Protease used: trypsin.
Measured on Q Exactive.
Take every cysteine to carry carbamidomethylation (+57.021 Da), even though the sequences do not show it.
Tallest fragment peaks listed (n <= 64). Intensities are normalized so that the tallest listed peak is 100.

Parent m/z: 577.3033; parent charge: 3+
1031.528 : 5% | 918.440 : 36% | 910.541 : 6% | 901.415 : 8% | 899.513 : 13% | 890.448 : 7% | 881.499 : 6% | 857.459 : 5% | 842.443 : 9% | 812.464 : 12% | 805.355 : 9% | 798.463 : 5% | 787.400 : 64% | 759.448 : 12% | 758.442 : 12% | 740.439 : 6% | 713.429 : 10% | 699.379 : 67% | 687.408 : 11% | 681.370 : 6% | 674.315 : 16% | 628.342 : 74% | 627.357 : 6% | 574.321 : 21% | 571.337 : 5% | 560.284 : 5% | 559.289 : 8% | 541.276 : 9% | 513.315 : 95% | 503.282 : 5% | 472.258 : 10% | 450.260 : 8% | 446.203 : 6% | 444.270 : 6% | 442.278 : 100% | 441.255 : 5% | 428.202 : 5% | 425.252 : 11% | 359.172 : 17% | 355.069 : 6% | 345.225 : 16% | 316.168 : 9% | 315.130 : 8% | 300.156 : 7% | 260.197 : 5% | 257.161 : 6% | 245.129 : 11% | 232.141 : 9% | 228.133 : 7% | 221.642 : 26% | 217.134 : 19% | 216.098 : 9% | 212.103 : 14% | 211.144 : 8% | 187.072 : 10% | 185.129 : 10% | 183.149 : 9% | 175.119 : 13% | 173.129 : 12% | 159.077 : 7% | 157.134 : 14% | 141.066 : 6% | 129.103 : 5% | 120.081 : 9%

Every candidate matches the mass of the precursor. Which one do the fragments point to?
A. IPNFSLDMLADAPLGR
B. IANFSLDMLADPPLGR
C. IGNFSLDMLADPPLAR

(A)

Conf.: 99%
Assigned peaks: imm F = 120.081; internal LA-CO = 157.134; internal AD-CO = 159.077; y1 = 175.119; a2 = 183.149; internal LA = 185.129; internal AD = 187.072; b2 = 211.144; internal PN = 212.103; y4²⁺ = 221.642; y2 = 232.141; y5²⁺ = 257.161; internal LAD = 300.156; internal MLA = 316.168; y3 = 345.225; internal PNF = 359.172; y4-NH3 = 425.252; y4 = 442.278; internal PNFS = 446.203; b4 = 472.258; y5 = 513.315; b5-H2O = 541.276; b5 = 559.289; y6 = 628.342; internal PNFSLD = 674.315; y7-H2O = 681.370; y7 = 699.379; b7 = 787.400; y8 = 812.464; a8 = 890.448; b8-NH3 = 901.415; b8 = 918.440; b9 = 1031.528
Further peaks fit a co-eluting peptide: IGLGMLTGGGLALANELK (3+, m/z 576.66): y2 = 260.197; y4 = 503.282; y5 = 574.321; y6 = 687.408; y7 = 758.442; b10 = 857.459